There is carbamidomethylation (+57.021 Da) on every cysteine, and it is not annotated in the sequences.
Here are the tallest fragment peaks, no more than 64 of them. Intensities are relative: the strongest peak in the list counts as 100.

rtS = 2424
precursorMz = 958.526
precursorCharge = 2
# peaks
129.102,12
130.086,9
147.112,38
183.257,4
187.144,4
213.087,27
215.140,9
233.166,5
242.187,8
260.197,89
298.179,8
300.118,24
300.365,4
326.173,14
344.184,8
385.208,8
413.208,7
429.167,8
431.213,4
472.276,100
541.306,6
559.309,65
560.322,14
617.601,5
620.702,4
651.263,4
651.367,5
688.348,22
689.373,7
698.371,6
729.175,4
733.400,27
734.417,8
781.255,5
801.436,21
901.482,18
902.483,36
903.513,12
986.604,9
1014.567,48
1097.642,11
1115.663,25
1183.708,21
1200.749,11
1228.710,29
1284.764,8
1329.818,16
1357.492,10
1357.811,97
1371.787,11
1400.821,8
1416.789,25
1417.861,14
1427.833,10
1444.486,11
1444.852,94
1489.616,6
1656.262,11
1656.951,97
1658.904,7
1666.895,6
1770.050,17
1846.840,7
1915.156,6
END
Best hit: LFQRSTPAITLESPDIK - 0.99
PTMs: none | Molecular formula: C86H142N22O27 | Monoisotopic mass: 1915.0415 Da | Explained intensity: 48% | Bonds covered: 9 of 16 | From protein: NADH-cytochrome b5 reductase 3 (CYB5R3, P00387) | Position in protein: 26-42 | Taxon: Homo sapiens | Observed mass: 1915.037 Da | Order not fixed by the main ion series: L1-T6, P7-A8, P14-D15
Marked peaks:
147.11	y1+
260.20	y2+
472.28	y4+
559.31	y5+
688.35	y6+
801.44	y7+
902.48	y8+
733.40	b6+
901.48	b8+
1014.57	b9+
1228.71	b11+
129.10	y1-H2O+
130.09	y1-NH3+
242.19	y2-H2O+
233.17	a2+
187.14	int(IT-CO)
213.09	int(PD)
215.14	int(IT)
300.12	int(SPD)
326.17	int(PDI)
344.18	int(TLE)
431.21	int(TLES)

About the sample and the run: The sample was sourced from Homo sapiens. Protease for the digest: trypsin. Fragmentation mode: HCD.